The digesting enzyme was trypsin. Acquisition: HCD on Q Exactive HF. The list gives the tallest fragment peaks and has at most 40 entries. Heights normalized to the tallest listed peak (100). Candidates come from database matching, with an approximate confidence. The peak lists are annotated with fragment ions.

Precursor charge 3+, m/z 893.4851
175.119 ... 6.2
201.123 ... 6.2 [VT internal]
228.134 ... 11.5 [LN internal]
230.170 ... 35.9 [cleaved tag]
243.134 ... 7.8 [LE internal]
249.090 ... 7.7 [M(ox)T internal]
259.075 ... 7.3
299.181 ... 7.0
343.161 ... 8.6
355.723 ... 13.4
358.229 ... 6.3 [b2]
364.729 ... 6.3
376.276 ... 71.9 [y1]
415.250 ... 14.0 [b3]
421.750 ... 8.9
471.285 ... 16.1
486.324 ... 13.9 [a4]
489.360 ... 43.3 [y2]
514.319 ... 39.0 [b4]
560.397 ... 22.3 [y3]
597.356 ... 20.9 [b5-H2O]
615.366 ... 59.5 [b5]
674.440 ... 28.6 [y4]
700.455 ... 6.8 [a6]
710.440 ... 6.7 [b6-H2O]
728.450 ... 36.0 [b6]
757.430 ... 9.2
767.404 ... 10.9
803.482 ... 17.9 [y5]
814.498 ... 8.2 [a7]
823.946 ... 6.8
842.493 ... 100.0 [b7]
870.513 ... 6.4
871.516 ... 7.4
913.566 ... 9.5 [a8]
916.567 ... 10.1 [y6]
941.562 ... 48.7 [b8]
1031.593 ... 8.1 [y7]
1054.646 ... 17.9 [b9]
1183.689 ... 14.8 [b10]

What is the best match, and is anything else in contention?
(tmt)-GAGVTLNVLEM(ox)TSEDLENALK(tmt) (99%)

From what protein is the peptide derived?
UDP-glucuronosyltransferase 1A7 (UGT1A7, Q9HAW7), residues 405 to 425 (not unique: other genes encoding it, 8).

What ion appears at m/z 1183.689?
The identity of the m/z 1183.689 peak is b10: the first 10 residues (GAGVTLNVLE), charge 1+.

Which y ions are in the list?
y1, y2, y3, y4, y5, y6 and y7.

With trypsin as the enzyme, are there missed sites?
There are none.